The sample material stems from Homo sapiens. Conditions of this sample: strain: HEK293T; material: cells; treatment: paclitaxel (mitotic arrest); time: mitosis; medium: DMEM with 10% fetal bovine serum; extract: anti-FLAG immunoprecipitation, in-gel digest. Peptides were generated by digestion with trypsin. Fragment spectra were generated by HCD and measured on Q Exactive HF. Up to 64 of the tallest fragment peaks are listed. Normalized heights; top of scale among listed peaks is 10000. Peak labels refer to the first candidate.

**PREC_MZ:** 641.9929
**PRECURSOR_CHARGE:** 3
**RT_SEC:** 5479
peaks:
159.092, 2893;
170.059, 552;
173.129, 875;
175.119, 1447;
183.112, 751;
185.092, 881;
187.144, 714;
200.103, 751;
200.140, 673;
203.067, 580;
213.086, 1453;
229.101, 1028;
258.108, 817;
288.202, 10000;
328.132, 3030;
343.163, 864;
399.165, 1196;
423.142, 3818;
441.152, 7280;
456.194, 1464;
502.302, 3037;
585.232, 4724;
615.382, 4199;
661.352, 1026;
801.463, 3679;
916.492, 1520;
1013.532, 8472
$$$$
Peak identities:
mz,ion
175.119,y1 +R
288.202,y2 +L
502.302,y4 +VD
615.382,y5 +I
801.463,y6 +W
916.492,y7 +D
1013.532,y8 +P
328.132,b3 +C(pyrocam)LA
456.194,b4 +Q
585.232,b5 +E
229.101,a2
185.092,int. PD-CO
200.103,int. AQ
213.086,int. PD
258.108,int. QE
343.163,int. EVN
399.165,int. PDW
159.092,imm W
Proposed peptides:
1. C(pyrocam)LAQEVNIPDWIVDLR (prob. 70%)
Precursor neutral mass: 1922.957 Da